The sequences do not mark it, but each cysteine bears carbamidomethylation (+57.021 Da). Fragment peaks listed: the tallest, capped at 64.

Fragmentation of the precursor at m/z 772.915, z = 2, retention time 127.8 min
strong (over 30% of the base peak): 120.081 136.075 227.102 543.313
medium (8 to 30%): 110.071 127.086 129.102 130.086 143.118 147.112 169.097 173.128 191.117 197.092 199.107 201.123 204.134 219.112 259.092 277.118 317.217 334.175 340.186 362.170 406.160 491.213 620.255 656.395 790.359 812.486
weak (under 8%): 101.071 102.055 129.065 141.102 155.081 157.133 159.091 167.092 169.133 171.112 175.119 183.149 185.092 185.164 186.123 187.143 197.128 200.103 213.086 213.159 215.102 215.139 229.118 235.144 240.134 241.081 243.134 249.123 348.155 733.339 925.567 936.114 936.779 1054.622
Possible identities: {"[Acetyl]-TAFEELGVLPELGK": 0.99}
Mods: acetylation on the N-terminus; Chemical formula: C71H113N15O23; Theoretical neutral mass: 1543.8134 Da; Explained intensity: 75%; Source protein: ATP-dependent RNA helicase (Bm6864, A0A0K0JPY6); Residues: 2-15; Organism: Brugia malayi; Order not shown by the fragments: T1-A2, P10-E11
Ions assigned: 120.081 = Imm-F, 543.313 = y5, 227.102 = int(PE), 812.486 = y8, 197.092 = b2-18, 129.102 = y1-18, 317.217 = y3, 204.134 = y2, 362.170 = b3, 199.107 = int(PE-28), 143.118 = int(LG-28), 277.118 = int(FE), 620.255 = b5, 656.395 = y6, 340.186 = int(LPE), 491.213 = b4, 147.112 = y1, 259.092 = int(EE), 191.117 = int(AF-28), 130.086 = y1-17, 334.175 = a3, 790.359 = b7, 219.112 = int(AF), 406.160 = int(FEE), 171.112 = int(LG), 185.164 = int(VL-28), 215.139 = int(EL-28), 102.055 = Imm-E, 925.567 = y9, 733.339 = b6, 213.159 = int(VL), 241.081 = int(EE-18), 243.134 = int(EL), 249.123 = int(FE-28), 348.155 = int(AFE), 215.102 = b2, 186.123 = y2-18, 1054.622 = y10

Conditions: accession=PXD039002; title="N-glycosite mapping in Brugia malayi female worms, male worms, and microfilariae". Sample: Brugia malayi. Protein cleavage by trypsin. Recorded with HCD fragmentation (instrument: Q Exactive).